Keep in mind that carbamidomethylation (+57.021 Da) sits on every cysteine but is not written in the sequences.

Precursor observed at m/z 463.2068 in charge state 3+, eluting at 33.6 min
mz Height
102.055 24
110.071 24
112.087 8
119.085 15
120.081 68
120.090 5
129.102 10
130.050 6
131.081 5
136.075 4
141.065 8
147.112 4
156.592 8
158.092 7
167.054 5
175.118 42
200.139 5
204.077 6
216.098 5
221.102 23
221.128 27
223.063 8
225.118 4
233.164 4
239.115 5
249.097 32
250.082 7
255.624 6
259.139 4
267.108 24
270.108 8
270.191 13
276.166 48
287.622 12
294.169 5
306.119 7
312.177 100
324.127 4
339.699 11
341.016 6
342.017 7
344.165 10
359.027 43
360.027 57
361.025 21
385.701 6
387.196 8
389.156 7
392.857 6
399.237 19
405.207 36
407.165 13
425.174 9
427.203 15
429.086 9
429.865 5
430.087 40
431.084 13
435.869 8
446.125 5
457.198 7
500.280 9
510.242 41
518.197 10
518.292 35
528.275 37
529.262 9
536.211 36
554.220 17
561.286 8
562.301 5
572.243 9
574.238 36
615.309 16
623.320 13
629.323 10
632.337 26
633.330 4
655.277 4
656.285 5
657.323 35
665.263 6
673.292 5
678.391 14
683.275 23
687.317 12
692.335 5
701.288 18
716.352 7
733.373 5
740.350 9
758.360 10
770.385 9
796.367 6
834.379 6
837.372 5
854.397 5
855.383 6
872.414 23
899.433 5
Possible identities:
* EHGTEFLM[+15.9949]DHR, probability 0.99
Modified residues: oxidation on M8
Formula: C58H86N18O20S
Theoretical neutral mass: 1386.5986 Da
Matched intensity: 43%
Bond coverage: 9 of 10
Order taken from the database: E1-H2
Peak assignments: 312.18 -> y2, 120.08 -> imm. F, 175.12 -> y1, 510.24 -> y4-CH4SO, 536.21 -> b5-H2O, 574.24 -> y4, 249.10 -> b2-H2O, 267.11 -> b2, 110.07 -> imm. H, 102.06 -> a1, 683.28 -> b6-H2O, 701.29 -> b6, 554.22 -> b5, 427.20 -> y3, 623.32 -> y5-CH4SO, 407.17 -> b4-H2O, 687.32 -> y5, 287.62 -> y4²⁺, 344.17 -> y5²⁺, 425.17 -> b4, 112.09 -> imm. R-NH3, 156.59 -> y2²⁺, 306.12 -> b3-H2O, 457.20 -> p-H2O³⁺, 158.09 -> y1-NH3, 796.37 -> b7-H2O, 255.62 -> y4-CH4SO²⁺, 834.38 -> y6, 239.12 -> a2, 899.43 -> y7-CH4SO, 673.29 -> a6, 324.13 -> b3
Likely also present: RIEEETNLETR, charge 3, m/z 463.90; its peaks: 270.19 -> b2, 276.17 -> y2, 405.21 -> y3, 518.29 -> y4, 528.28 -> b4, 632.34 -> y5, 758.36 -> b6

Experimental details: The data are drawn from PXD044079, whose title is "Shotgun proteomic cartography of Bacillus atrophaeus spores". The sample was sourced from Bacillus atrophaeus ATCC 9372. Conditions of this sample: strain: ATCC 9372; material: spores; extract: SDS-PAGE single band, trypsin digest. The protein sample was treated with trypsin for digestion. Acquisition instrument: Q Exactive HF.